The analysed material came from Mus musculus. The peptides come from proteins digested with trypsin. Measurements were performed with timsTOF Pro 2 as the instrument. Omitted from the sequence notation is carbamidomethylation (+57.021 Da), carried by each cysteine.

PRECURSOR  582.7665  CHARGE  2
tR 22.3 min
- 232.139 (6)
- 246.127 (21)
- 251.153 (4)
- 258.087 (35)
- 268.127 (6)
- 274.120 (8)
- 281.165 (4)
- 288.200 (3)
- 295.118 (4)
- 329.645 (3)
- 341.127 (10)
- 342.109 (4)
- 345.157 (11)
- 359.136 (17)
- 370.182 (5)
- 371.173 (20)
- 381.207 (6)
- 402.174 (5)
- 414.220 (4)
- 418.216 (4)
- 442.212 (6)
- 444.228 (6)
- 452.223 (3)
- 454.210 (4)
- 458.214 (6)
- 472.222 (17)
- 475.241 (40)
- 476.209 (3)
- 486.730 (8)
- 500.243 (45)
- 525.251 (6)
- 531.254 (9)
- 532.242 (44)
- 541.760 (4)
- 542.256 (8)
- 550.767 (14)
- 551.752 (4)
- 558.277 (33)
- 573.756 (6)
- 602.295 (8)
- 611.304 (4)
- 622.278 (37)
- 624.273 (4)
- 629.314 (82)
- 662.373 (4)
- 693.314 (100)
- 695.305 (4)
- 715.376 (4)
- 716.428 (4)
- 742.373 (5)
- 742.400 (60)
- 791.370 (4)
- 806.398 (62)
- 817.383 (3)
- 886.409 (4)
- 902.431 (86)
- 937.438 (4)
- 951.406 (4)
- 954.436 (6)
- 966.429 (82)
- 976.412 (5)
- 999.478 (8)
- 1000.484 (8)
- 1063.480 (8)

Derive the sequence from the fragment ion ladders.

The neutral mass is 1163.518 Da for the 2+ precursor at m/z 582.7665.

y series read C-terminus first; origin at water plus a proton (19.018):
y2 232.139: +213.121 = tentatively G + R, or N + V, order unknown
y3 418.216: +186.077 = W
y4 475.241: +57.025 = G
y5 622.278: +147.037 = M(+15.99)
y6 693.314: +71.036 = A
y7 806.398: +113.084 = L/I
y8 966.429: +160.031 = C(+57.02)
y9 1063.480: +97.051 = P
Between the last y ion and the whole peptide (MH+): 101.05 = T

The b series goes from the N-terminus, and its starting value is a proton (1.007):
b? 359.136: +358.129 = an open gap
b? 472.222: +113.086 = L/I

Putting the steps together: TPCLAM[+15.9949]GW<gap 213.121>. This is not a full sequence. Any L could be I.

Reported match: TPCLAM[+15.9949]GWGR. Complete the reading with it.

213.121: GR, 213.123 by calculation
Calculated mass 1163.522 Da; observed 1163.518 Da.

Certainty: secure, 99%
Identified fragments: [(232.139, "y_2"), (246.127, "int CL-28"), (274.120, "int CL"), (341.127, "b_3-18"), (345.157, "int CLA"), (359.136, "b_3"), (371.173, "int PCL"), (418.216, "y_3"), (442.212, "int PCLA"), (444.228, "a_4"), (454.210, "b_4-18"), (458.214, "y_4-17"), (472.222, "b_4"), (475.241, "y_4"), (500.243, "y_9-64(2+)"), (525.251, "b_5-18"), (532.242, "y_9(2+)"), (550.767, "p-64(2+)"), (558.277, "y_5-64"), (622.278, "y_5"), (629.314, "y_6-64"), (693.314, "y_6"), (742.400, "y_7-64"), (806.398, "y_7"), (902.431, "y_8-64"), (966.429, "y_8"), (999.478, "y_9-64"), (1000.484, "y_9-64 13C"), (1063.480, "y_9")]